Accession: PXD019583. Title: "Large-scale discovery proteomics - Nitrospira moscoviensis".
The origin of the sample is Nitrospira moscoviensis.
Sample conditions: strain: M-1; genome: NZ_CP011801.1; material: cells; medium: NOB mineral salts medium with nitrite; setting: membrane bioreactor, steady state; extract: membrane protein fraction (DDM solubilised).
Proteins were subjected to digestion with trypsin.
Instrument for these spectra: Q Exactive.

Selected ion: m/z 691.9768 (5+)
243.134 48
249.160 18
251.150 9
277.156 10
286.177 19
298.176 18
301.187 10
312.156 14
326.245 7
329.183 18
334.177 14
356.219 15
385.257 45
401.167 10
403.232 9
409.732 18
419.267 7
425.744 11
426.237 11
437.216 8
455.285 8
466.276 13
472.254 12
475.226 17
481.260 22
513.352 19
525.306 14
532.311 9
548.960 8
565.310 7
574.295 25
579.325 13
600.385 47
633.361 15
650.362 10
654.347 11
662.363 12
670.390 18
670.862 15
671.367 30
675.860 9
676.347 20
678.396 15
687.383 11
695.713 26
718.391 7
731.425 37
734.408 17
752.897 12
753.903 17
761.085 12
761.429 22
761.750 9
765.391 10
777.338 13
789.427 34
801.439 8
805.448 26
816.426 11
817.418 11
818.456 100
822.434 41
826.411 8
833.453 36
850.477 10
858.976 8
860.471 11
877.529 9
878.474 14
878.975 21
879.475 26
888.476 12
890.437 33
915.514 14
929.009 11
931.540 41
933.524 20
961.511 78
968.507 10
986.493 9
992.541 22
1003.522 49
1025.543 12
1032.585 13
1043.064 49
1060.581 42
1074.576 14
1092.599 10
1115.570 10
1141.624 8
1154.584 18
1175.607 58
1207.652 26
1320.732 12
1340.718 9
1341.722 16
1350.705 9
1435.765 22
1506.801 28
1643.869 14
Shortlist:
  TALLRDYQVDPVTGAVLHADLFEISMSKPIR	confident
Theoretical neutral mass: 3454.8283 Da; Mass error: +5.6 ppm; Explained intensity: 55%; Cleavages seen: 21 of 30; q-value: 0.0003; Protein's organism: Nitrospira moscoviensis; Order not fixed by the main ion series: T1-L3, L4-D6, G14-V16, F22-E23, P29-R31
Assigned peaks: int(LH) (251.150) | b3 (286.177) | int(PVT) (298.176) | int(VDP) (312.156) | int(VTGA) (329.183) | y3 (385.257) | y7(2+) (409.732) | int(PVTGA) (426.237) | int(LHAD) (437.216) | y8(2+) (466.276) | b8-18(2+) (472.254) | b8(2+) (481.260) | y4 (513.352) | int(PVTGAV) (525.306) | y5 (600.385) | b6 (670.390) | y19(3+) (695.713) | y12(2+) (718.391) | y6 (731.425) | y13(2+) (753.903) | y21(3+) (761.085) | b7-17 (816.426) | y7 (818.456) | y14(2+) (822.434) | b7 (833.453) | y15(2+) (878.975) | y15(2+)+i (879.475) | y8 (931.540) | b8 (961.511) | y18(2+) (992.541) | a9 (1032.585) | y19(2+) (1043.064) | b9 (1060.581) | y20(2+) (1092.599) | b10 (1175.607) | y10 (1207.652) | y11 (1320.732) | y12 (1435.765) | y13 (1506.801) | y14 (1643.869)
Likely co-fragmented peptide: IEIVLYPKDLAEIVNADR, charge 3, m/z 691.05; its peaks: b2 (243.134) | b3 (356.219) | b4 (455.285) | y4 (475.226) | y5 (574.295) | y6 (687.383) | y10 (1115.570) | y12 (1340.718)